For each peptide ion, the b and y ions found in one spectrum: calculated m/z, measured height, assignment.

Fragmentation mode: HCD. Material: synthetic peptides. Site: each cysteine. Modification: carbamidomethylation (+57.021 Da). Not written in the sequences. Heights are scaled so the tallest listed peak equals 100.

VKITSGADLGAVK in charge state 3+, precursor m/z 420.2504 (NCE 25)
[147.113, 23] "y1"
[187.624, 1] "y4²⁺"
[228.171, 10] "b2"
[244.166, 11] "y5²⁺"
[246.181, 11] "y2"
[265.171, 1] "b5²⁺"
[293.682, 2] "b6²⁺"
[301.679, 2] "y6²⁺"
[317.218, 6] "y3"
[329.200, 2] "b7²⁺"
[341.255, 4] "b3"
[365.708, 2] "y8²⁺"
[374.240, 100] "y4"
[386.714, 10] "b8²⁺"
[409.224, 3] "y9²⁺"
[442.302, 4] "b4"
[443.256, 2] "b9²⁺"
[459.748, 1] "y10²⁺"
[487.324, 40] "y5"
[516.290, 2] "y11²⁺"
[529.334, 3] "b5"
[580.338, 21] "y12²⁺"
[586.356, 18] "b6"
[602.351, 70] "y6"
[657.393, 7] "b7"
[673.388, 8] "y7"
[730.409, 12] "y8"
[772.420, 44] "b8"
[817.441, 5] "y9"
[918.489, 5] "y10"
[1013.563, 3] "b11"

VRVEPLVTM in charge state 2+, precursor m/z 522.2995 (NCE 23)
[150.058, 17] "y1"
[251.106, 77] "y2"
[347.716, 2] "b6²⁺"
[350.174, 3] "y3"
[397.250, 11] "b7²⁺"
[447.774, 25] "b8²⁺"
[484.288, 5] "b4"
[560.311, 3] "y5"
[694.425, 19] "b6"
[793.493, 100] "b7"
[894.541, 21] "b8"

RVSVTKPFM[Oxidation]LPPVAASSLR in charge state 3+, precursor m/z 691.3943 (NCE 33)
[175.119, 9] "y1"
[256.177, 1] "b2"
[288.203, 1] "y2"
[343.209, 3] "b3"
[375.235, 1] "y3"
[384.740, 5] "b7²⁺"
[400.735, 12] "y8²⁺"
[442.277, 7] "b4"
[449.261, 82] "y9²⁺"
[458.274, 4] "b8²⁺"
[462.267, 3] "y4"
[531.792, 6] "b9²⁺"
[533.304, 5] "y5"
[543.325, 12] "b5"
[579.321, 3] "y11²⁺"
[588.334, 15] "b10²⁺"
[604.341, 15] "y6"
[636.860, 4] "b11²⁺"
[671.420, 24] "b6"
[685.387, 1] "b12²⁺"
[701.382, 2] "y13²⁺"
[703.410, 6] "y7"
[734.921, 2] "b13²⁺"
[768.473, 2] "b7"
[800.462, 43] "y8"
[897.515, 100] "y9"
[915.541, 2] "b8"
[1010.599, 12] "y10"
[1062.576, 2] "b9"
[1157.635, 3] "y11"
[1175.661, 7] "b10"

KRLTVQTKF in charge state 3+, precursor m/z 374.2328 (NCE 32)
[166.086, 100] "y1"
[199.647, 7] "b3²⁺"
[250.171, 10] "b4²⁺"
[262.147, 2] "y4²⁺"
[285.203, 13] "b2"
[294.181, 77] "y2"
[299.705, 14] "b5²⁺"
[363.735, 5] "b6²⁺"
[395.229, 43] "y3"
[398.287, 10] "b3"
[414.259, 5] "b7²⁺"
[478.306, 7] "b8²⁺"
[496.798, 4] "y8²⁺"
[499.335, 38] "b4"
[523.287, 29] "y4"
[598.404, 35] "b5"
[622.356, 10] "y5"
[723.404, 2] "y6"
[726.462, 29] "b6"
[827.510, 11] "b7"

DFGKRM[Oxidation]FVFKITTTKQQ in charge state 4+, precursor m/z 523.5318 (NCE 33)
[147.076, 100] "y1"
[252.642, 2] "y4²⁺"
[263.103, 20] "b2"
[275.135, 22] "y2"
[302.664, 4] "b5²⁺"
[303.166, 6] "y5²⁺"
[320.124, 4] "b3"
[353.690, 7] "y6²⁺"
[376.181, 2] "b6²⁺"
[403.230, 25] "y3"
[410.232, 3] "y7²⁺"
[449.716, 3] "b7²⁺"
[462.585, 16] "b11³⁺"
[474.280, 11] "y8²⁺"
[496.602, 7] "y12³⁺"
[499.250, 11] "b8²⁺"
[504.278, 46] "y4"
[529.950, 2] "b13³⁺"
[547.814, 9] "y9²⁺"
[548.636, 6] "y13³⁺"
[563.632, 3] "b14³⁺"
[572.784, 16] "b9²⁺"
[591.334, 5] "y14³⁺"
[597.348, 4] "y10²⁺"
[605.325, 75] "y5"
[606.331, 20] "b15³⁺"
[610.342, 49] "y15³⁺"
[636.832, 41] "b10²⁺"
[649.017, 6] "b16³⁺"
[659.364, 5] "y16³⁺"
[670.882, 3] "y11²⁺"
[693.374, 9] "b11²⁺"
[706.373, 50] "y6"
[743.897, 4] "b12²⁺"
[744.400, 4] "y12²⁺"
[794.421, 3] "b13²⁺"
[819.457, 12] "y7"
[908.993, 3] "b15²⁺"
[997.492, 6] "b8"
[1144.561, 4] "b9"

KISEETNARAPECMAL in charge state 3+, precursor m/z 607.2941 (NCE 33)
[132.102, 79] "y1"
[203.139, 42] "y2"
[242.186, 12] "b2"
[329.218, 2] "b3"
[334.180, 2] "y3"
[437.219, 3] "b8²⁺"
[458.261, 4] "b4"
[515.270, 5] "b9²⁺"
[550.788, 16] "b10²⁺"
[587.304, 5] "b5"
[599.315, 9] "b11²⁺"
[663.836, 73] "b12²⁺"
[688.351, 2] "b6"
[743.851, 100] "b13²⁺"
[802.394, 3] "b7"
[809.372, 26] "b14²⁺"
[844.890, 17] "b15²⁺"
[846.390, 5] "y15²⁺"
[1100.569, 3] "b10"